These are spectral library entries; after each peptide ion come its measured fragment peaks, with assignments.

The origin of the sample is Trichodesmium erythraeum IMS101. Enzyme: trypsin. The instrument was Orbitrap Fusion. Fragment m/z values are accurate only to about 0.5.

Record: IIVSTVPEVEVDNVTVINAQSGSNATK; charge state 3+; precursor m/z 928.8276
- 199.11(71) <a2>
- 201.11(20)
- 227.10(100) <b2>
- 228.18(16)
- 270.13(22)
- 326.14(46) <b3>
- 342.19(98)
- 401.19(24)
- 413.16(16) <b4>
- 425.30(17)
- 427.19(16)
- 428.25(16)
- 455.19(62)
- 456.19(16)
- 478.30(35)
- 482.27(23)
- 496.28(29) <b5-H2O>
- 500.25(19)
- 514.32(15) <b5>
- 554.24(26)
- 555.24(16)
- 577.31(50) <y6>
- 578.27(20) <y6 13C>
- 595.36(24) <b6-H2O or y12++>
- 596.35(17)
- 604.28(34)
- 613.36(26) <b6>
- 664.27(43) <y7>
- 665.28(23) <y7 13C>
- 669.24(33)
- 702.24(17)
- 708.35(39)
- 709.36(16)
- 719.37(39)
- 766.27(25)
- 775.33(31) <y8-NH3>
- 776.30(15) <y8-NH3 13C>
- 783.34(20)
- 792.31(29) <y8>
- 793.38(15) <y8 13C>
- 823.36(23)
- 832.42(17)
- 837.31(31)
- 863.43(34) <y9>
- 864.36(23) <y9 13C>
- 865.33(18)
- 872.17(17)
- 882.40(24)
- 883.47(19)
- 918.12(17)
- 960.36(16) <y10-NH3>
- 965.40(27)
- 977.38(57) <y10>
- 978.38(38) <y10 13C>
- 988.22(17)
- 1073.46(16) <y11-NH3>
- 1090.56(52) <y11>
- 1091.42(50)
- 1184.41(15)
- 1189.53(29) <y12>
- 1193.49(29)
- 1290.55(51) <y13>
- 1291.62(40) <y13 13C>
- 1403.59(64)
Confidence: very strong

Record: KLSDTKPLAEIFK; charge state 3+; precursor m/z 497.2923
- 128.87(37)
- 129.21(98) <y1-H2O>
- 130.20(33)
- 136.09(7)
- 147.09(25) <y1>
- 183.19(15)
- 197.16(8)
- 201.07(14)
- 211.11(15)
- 212.22(11)
- 224.12(9) <b2-H2O>
- 225.16(9)
- 230.17(14)
- 242.24(8) <b2>
- 282.10(11)
- 283.11(8)
- 294.20(28) <y2>
- 312.16(7) <b3-NH3>
- 314.14(18)
- 315.19(8)
- 329.15(9) <b3>
- 339.05(7)
- 352.14(7)
- 372.10(7)
- 390.16(7) <y3-NH3>
- 398.22(6)
- 407.19(15) <y3>
- 408.17(10)
- 409.18(23) <y7++>
- 409.71(13)
- 411.22(35)
- 412.21(8)
- 417.10(10) <y11+++>
- 426.26(7) <b4-H2O>
- 427.21(10) <b4-NH3>
- 428.21(10)
- 444.21(12) <b4>
- 469.17(11)
- 484.18(6)
- 490.20(7)
- 524.35(18)
- 525.29(8)
- 526.18(7)
- 527.25(11) <b5-H2O>
- 528.27(14) <b5-NH3>
- 536.30(8) <y4>
- 544.06(6)
- 545.23(11) <b5>
- 566.26(7)
- 589.33(8) <y5-H2O>
- 593.31(7)
- 607.33(34) <y5>
- 608.31(7) <y5 13C>
- 616.26(6)
- 625.25(7)
- 635.27(7)
- 673.40(13) <b6>
- 720.35(25) <y6>
- 721.36(17)
- 817.41(100) <y7>
- 818.41(39) <y7 13C>
- 819.41(8)
- 956.40(7)
- 1083.63(6) <b10>
Confidence: very strong

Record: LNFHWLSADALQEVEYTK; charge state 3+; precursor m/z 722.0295
- 130.22(25)
- 147.15(31) <y1>
- 159.09(30) <immonium W>
- 201.15(20)
- 229.14(39)
- 230.10(25)
- 237.08(29)
- 242.13(26)
- 248.13(41) <y2>
- 258.16(18)
- 274.09(29)
- 340.14(28)
- 357.17(18) <b3-H2O>
- 358.11(18) <b3-NH3>
- 411.21(83) <y3>
- 412.20(19) <y3 13C>
- 439.72(31)
- 468.25(22)
- 471.19(20)
- 484.25(36)
- 485.24(19)
- 512.25(44) <b4>
- 513.26(17) <b4 13C>
- 522.25(37)
- 540.22(60) <y4>
- 541.29(27) <y4 13C>
- 542.74(22) <b9++>
- 543.23(18)
- 550.23(19)
- 585.30(20)
- 630.40(18)
- 631.31(17)
- 639.34(60) <y5>
- 640.34(29) <y5 13C>
- 649.29(24)
- 670.29(28) <a5>
- 671.32(29)
- 691.35(18)
- 698.33(53) <b5>
- 699.33(40)
- 705.85(20)
- 750.33(33)
- 751.29(19)
- 768.35(100) <y6>
- 769.30(47) <y6 13C>
- 783.45(18) <a6>
- 811.41(59) <b6>
- 812.37(34) <b6 13C>
- 857.33(24)
- 879.32(86)
- 880.36(67)
- 881.41(33)
- 896.42(84) <y7>
- 897.42(50) <y7 13C>
- 898.38(37)
- 1009.53(24) <y8>
- 1042.43(19)
- 1043.41(18)
- 1084.42(65) <b9>
- 1085.47(66)
- 1086.55(19)
- 1155.51(71) <b10>
- 1156.47(79)
- 1157.47(30)
Confidence: very strong

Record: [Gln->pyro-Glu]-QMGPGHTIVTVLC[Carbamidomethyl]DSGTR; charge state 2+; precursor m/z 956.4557
- 175.09(66) <y1>
- 183.13(28)
- 200.13(32)
- 201.13(31)
- 243.06(29) <b2>
- 244.12(28)
- 264.18(29)
- 403.23(35)
- 404.29(30)
- 420.12(74) <y4>
- 502.29(32)
- 563.13(71)
- 564.25(32)
- 591.22(69) <b6>
- 619.18(40)
- 620.80(29)
- 626.35(29)
- 659.34(41)
- 666.36(33)
- 674.19(48) <b7-H2O>
- 680.20(33)
- 685.18(31)
- 689.28(31)
- 692.10(46) <b7>
- 701.03(28)
- 705.86(41)
- 708.30(57)
- 712.73(31)
- 716.31(33)
- 737.40(54)
- 741.34(31)
- 783.28(61)
- 787.30(47) <b8-H2O>
- 813.33(74)
- 816.27(42)
- 844.31(38)
- 845.13(68)
- 848.81(60)
- 851.61(51)
- 855.38(37)
- 870.33(43)
- 877.30(53)
- 886.34(32) <b9-H2O>
- 907.29(36) <y8>
- 934.64(30)
- 935.59(41)
- 942.24(45)
- 950.28(84)
- 953.70(66)
- 964.82(47)
- 967.63(58)
- 981.33(37)
- 1006.46(34)
- 1008.48(43) <y9>
- 1053.44(35)
- 1097.28(68)
- 1107.48(53) <y10>
- 1108.45(46) <y10 13C>
- 1109.58(30)
- 1119.59(30)
- 1146.46(100)
- 1220.56(39) <y11>
- 1256.53(32)
- 1321.62(42) <y12>
Confidence: very strong

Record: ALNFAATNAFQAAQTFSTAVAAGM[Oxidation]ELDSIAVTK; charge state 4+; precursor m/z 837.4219
- 136.13(29)
- 157.07(47) <a2>
- 171.05(28)
- 234.09(32)
- 248.09(47) <y2>
- 271.17(30) <a3>
- 276.12(30)
- 299.17(60) <b3>
- 347.19(45) <y3>
- 401.17(27) <y4-NH3>
- 404.12(45)
- 412.27(27)
- 418.25(68) <y4>
- 419.19(34)
- 446.19(46) <b4>
- 447.21(28)
- 458.18(38)
- 464.23(33)
- 472.18(56)
- 476.20(37)
- 490.25(26)
- 500.23(36) <b5-NH3>
- 511.15(36)
- 517.30(29) <b5>
- 547.17(29)
- 558.28(26)
- 562.22(34)
- 567.24(35)
- 571.24(44) <b6-NH3>
- 588.20(38) <b6>
- 618.35(34) <y6>
- 619.30(30)
- 681.32(26)
- 687.36(28)
- 698.24(30)
- 733.33(81) <y7>
- 734.29(51)
- 761.40(36)
- 769.35(43)
- 781.63(55)
- 789.31(72)
- 790.33(29)
- 794.31(46)
- 795.33(27)
- 803.36(30) <b8>
- 842.38(28)
- 846.42(61) <y8>
- 857.41(28) <b9-NH3>
- 874.34(67) <b9>
- 875.38(46) <b9 13C>
- 957.45(32)
- 975.47(27) <y9>
- 976.46(30)
- 1115.49(70)
- 1116.56(26)
- 1179.49(48) <y11>
- 1180.53(69)
- 1186.64(52) <b24++>
- 1187.64(28)
- 1250.58(100) <y12>
- 1251.56(54) <y12 13C>
- 1257.61(35)
- 1321.57(43) <y13>
- 1323.53(27)
Confidence: very strong